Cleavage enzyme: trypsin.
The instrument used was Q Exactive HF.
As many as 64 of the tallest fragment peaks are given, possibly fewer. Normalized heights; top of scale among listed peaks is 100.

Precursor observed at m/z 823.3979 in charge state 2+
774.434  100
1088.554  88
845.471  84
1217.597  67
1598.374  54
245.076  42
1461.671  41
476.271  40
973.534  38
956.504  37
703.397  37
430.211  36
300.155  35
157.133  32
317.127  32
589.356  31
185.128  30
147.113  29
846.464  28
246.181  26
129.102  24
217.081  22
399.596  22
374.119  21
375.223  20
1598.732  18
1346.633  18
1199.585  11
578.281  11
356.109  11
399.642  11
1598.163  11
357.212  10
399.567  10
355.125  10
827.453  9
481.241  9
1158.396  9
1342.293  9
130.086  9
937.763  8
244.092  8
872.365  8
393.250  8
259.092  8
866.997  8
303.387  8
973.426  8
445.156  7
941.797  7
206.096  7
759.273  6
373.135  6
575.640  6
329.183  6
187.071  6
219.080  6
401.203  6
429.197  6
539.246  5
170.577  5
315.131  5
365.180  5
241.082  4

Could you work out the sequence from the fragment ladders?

Taking the precursor at m/z 823.3979 with its charge of 2+, we get a neutral mass of 1644.781 Da.

y series read C-terminus first; origin at water plus a proton (19.018):
y1 147.113: +128.095 = K
y2 246.181: +99.068 = V
y3 375.223: +129.042 = E
y4 476.271: +101.048 = T
y5 589.356: +113.085 = L/I
y6 703.397: +114.041 = N
y7 774.434: +71.037 = A
y8 845.471: +71.037 = A
y9 973.534: +128.063 = Q
y10 1088.554: +115.020 = D
y11 1217.597: +129.043 = E
y12 1346.633: +129.036 = E
y13 1461.671: +115.038 = D
Final y -> MH+: 184.12 = a gap (could be A + L/I, in either order)

b series, N-terminal residue first, counted from a proton (1.007):
b2 185.128: +184.121 = a gap (could be A + L/I, in either order)
b3 300.155: +115.027 = D
b4 429.197: +129.042 = E
b(n) 872.365: +443.168 = unidentified residues

Partial sequence: [gap 184.121]DEEDQAANLTEVK. Leu and Ile weigh the same, so both are written L.

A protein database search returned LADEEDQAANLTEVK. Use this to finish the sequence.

Gap 184.121 -> LA (184.121)
Total: 1644.784 Da calculated, 1644.781 Da from the precursor.

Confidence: 0.99
Assigned peaks: 129.102 [y1-H2O], 130.086 [y1-NH3], 147.113 [y1], 157.133 [a2], 185.128 [b2], 187.071 [int AD], 217.081 [int DE-CO], 241.082 [int EE-H2O], 244.092 [int DQ], 245.076 [int DE], 246.181 [y2], 259.092 [int EE], 300.155 [b3], 315.131 [int DQA], 329.183 [int NLT], 355.125 [int EDQ-H2O], 356.109 [int DEE-H2O], 357.212 [y3-H2O], 373.135 [int EDQ], 374.119 [int DEE], 375.223 [y3], 401.203 [a4], 429.197 [b4], 445.156 [int ADEE], 476.271 [y4], 589.356 [y5], 703.397 [y6], 774.434 [y7], 827.453 [y8-H2O], 845.471 [y8], 872.365 [b8], 956.504 [y9-NH3], 973.534 [y9], 1088.554 [y10], 1199.585 [y11-H2O], 1217.597 [y11], 1346.633 [y12], 1461.671 [y13]